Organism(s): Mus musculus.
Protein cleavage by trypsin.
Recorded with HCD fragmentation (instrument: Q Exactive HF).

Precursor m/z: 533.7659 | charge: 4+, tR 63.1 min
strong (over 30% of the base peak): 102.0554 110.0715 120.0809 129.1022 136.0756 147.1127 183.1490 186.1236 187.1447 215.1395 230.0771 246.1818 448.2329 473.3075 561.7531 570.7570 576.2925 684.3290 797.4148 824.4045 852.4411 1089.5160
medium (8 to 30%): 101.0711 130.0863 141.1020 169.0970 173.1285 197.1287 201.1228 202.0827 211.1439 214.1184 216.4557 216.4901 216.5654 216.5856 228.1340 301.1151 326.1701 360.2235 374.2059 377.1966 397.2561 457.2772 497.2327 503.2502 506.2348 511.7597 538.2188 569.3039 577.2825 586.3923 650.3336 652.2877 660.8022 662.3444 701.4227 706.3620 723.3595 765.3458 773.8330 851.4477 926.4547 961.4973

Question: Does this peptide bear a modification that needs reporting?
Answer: Yes, record oxidation on M3.

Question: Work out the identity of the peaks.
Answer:
- 147.11: y1 +K
- 246.18: y2 +V
- 360.22: y3 +N
- 473.31: y4 +L
- 586.39: y5 +L
- 701.42: y6 +D
- 506.23: b8^2+
- 570.76: b9^2+ +E
- 652.29: b10^2+ +Y
- 773.83: b12^2+ +QD
- 129.10: y1-H2O
- 130.09: y1-NH3
- 497.23: b8-H2O^2+
- 561.75: b9-H2O^2+
- 102.06: a1
- 101.07: imm Q
- 110.07: imm H
- 136.08: imm Y

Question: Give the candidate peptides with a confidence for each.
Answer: EEM[+15.9949]ARHLQEYQDLLNVK, probability 0.99

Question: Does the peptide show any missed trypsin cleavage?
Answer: The enzyme failed to cut after R5, giving a count of 1.

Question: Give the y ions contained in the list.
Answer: y1, y2, y3, y4, y5 and y6.

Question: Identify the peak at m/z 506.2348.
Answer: For m/z 506.2348, the assignment is b8^2+: the first 8 residues (EEMARHLQ), charge 2+.

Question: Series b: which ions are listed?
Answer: b8, b9, b10 and b12.